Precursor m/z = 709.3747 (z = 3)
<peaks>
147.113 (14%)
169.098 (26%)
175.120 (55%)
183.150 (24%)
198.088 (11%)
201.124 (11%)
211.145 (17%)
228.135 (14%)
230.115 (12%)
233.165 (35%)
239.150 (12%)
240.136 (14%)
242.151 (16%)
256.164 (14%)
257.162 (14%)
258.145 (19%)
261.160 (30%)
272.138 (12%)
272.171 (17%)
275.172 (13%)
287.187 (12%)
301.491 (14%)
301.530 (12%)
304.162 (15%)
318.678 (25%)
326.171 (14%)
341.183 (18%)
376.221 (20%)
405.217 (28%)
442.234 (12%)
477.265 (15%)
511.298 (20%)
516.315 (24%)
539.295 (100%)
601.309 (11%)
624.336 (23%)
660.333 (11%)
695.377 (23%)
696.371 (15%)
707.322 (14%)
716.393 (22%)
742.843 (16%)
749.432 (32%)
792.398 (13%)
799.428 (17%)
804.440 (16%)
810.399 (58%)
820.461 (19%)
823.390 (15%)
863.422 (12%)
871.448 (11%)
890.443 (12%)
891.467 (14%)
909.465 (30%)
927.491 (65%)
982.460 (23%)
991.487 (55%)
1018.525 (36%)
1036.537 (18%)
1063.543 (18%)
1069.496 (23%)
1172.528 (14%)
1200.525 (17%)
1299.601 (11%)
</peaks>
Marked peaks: y1 +R = 175.120, y2 +E = 304.162, y4 +LV = 516.315, y6 +AE = 716.393, y7 +M[Oxidation] = 863.422, y9 +GA = 991.487, b2 +RD = 272.138, b5 +PAV = 539.295, b6(2+) +P = 318.678, b7 +L = 749.432, b8 +A = 820.461, b10 +ES = 1036.537, y7-CH4SO = 799.428, y9-CH4SO = 927.491, b10-H2O = 1018.525, a5 = 511.298, internal VGA = 228.135
Likeliest peptide: RDPAVPLAESVGAM[Oxidation]AELVER
Assignment confidence: 90%
Modifications: oxidation on M14; Chemical formula: C90H152N26O31S; Precursor mass error: +8.7 ppm; Matched intensity: 39%; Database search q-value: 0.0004; Residues whose order the peaks leave open: R1-D2, P3-V5, E9-S10, G12-A13, A15-E16, L17-V18

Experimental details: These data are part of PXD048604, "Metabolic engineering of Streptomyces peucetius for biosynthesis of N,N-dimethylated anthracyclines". Sampled organism(s): Streptomyces peucetius subsp. caesius. Digestion: trypsin. The peptide ions were fragmented by HCD; the mass spectrometer was Q Exactive HF.